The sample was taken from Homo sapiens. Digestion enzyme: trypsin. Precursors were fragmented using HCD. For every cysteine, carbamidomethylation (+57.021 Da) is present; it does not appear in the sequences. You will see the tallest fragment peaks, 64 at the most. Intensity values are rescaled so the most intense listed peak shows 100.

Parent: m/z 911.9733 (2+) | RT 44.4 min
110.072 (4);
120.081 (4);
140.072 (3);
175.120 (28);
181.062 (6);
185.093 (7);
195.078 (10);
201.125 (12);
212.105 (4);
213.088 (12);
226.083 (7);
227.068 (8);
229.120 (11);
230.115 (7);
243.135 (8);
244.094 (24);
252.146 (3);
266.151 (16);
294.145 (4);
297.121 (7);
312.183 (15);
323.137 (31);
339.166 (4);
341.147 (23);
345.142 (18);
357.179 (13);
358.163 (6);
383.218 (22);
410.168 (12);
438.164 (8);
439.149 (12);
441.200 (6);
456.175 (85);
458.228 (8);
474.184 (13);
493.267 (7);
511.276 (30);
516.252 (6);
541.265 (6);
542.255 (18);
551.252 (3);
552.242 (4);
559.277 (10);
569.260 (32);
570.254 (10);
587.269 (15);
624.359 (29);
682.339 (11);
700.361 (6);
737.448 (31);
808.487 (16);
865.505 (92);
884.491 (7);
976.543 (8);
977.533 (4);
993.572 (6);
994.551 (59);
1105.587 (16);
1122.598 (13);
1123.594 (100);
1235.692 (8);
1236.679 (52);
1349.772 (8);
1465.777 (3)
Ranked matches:
  ETQDLIEQ(deam)GALLQAHR | 99%
Modifications: deamidation on Q8 | Theoretical neutral mass: 1821.9221 Da | Explained intensity: 78% | Measured neutral mass: 1821.932 Da
Explained peaks: [(110.072, "H immonium"), (175.120, "y1"), (201.125, "internal DL-CO"), (212.105, "internal TQ-H2O"), (213.088, "b2-H2O"), (229.120, "internal DL"), (230.115, "internal TQ"), (243.135, "internal IE"), (244.094, "internal QD"), (312.183, "y2"), (341.147, "b3-H2O"), (345.142, "internal TQD"), (357.179, "internal QDL"), (383.218, "y3"), (456.175, "b4-H2O"), (458.228, "internal TQDL"), (474.184, "b4"), (493.267, "y4-H2O"), (511.276, "y4"), (559.277, "a5"), (569.260, "b5-H2O"), (570.254, "b5-NH3"), (587.269, "b5"), (624.359, "y5"), (682.339, "b6-H2O"), (700.361, "b6"), (737.448, "y6"), (808.487, "y7"), (865.505, "y8"), (977.533, "y9-NH3"), (994.551, "y9"), (1105.587, "y10-H2O"), (1123.594, "y10"), (1236.679, "y11"), (1349.772, "y12")]